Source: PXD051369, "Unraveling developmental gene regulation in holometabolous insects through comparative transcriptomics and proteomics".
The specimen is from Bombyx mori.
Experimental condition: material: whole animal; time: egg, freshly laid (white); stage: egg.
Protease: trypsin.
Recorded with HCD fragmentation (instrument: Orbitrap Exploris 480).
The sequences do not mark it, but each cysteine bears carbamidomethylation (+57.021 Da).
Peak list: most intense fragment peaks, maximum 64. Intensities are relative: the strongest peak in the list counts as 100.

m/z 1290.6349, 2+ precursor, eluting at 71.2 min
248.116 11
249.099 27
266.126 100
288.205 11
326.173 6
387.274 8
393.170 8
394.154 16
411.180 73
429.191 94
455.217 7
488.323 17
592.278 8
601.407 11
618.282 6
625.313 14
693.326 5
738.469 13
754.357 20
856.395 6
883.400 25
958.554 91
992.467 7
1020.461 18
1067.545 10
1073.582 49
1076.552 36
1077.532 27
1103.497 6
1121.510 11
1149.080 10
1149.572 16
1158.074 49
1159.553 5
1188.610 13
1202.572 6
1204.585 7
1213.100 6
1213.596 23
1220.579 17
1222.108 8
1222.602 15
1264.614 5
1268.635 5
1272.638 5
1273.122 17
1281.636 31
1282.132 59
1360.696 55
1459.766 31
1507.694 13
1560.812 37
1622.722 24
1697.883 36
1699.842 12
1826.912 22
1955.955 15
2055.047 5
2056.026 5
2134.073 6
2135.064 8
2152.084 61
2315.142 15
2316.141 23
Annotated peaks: 266.126 b(2), 429.191 b(3), 958.554 y(8), 411.180 b(3)-H2O, 2152.084 y(19), 1282.132 p-NH3++, 1360.696 y(12), 1073.582 y(9), 1158.074 y(20)++, 1560.812 y(14), 1697.883 y(15), 1076.552 y(19)++, 1281.636 p-H2O++, 1459.766 y(13), 249.099 b(2)-NH3, 883.400 b(7), 1622.722 b(14), 2316.141 y(20) iso1, 1213.596 y(21)-NH3++, 1826.912 y(16), 754.357 b(6), 1020.461 b(8), 488.323 y(4), 1220.579 b(10), 1149.572 y(20)-NH3++, 2315.142 y(20), 1222.602 y(21)++ iso1, 1955.955 y(17), 625.313 b(5), 1507.694 b(13), 738.469 y(6), 1188.610 y(10), 1121.510 b(9), 601.407 y(5), 288.205 y(2), 248.116 b(2)-H2O, 1149.080 y(20)-H2O++, 1067.545 y(19)-H2O++, 1222.108 y(21)++, 2135.064 y(19)-NH3, 387.274 y(3), 592.278 internal PVEEH, 455.217 internal PVEE, 992.467 a(8), 1213.100 y(21)-H2O++, 1202.572 b(10)-H2O, 326.173 internal PVE, 1103.497 b(9)-H2O, 2134.073 y(19)-H2O, 2055.047 y(18), 693.326 internal PVEEHT, 1272.638 y(11)-NH3
Top hit: HQYPVEEHTVATDDGYHLTVLR (0.99)
Elemental formula: C114H170N32O37 | Calculated monoisotopic mass: 2579.2405 Da | Mass error: +5.7 ppm | Cleavages seen: 18 of 21 | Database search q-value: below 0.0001 | Precursor neutral mass: 2579.255 Da | Residues the ladder does not order: A11-T12, G15-Y16, L21-R22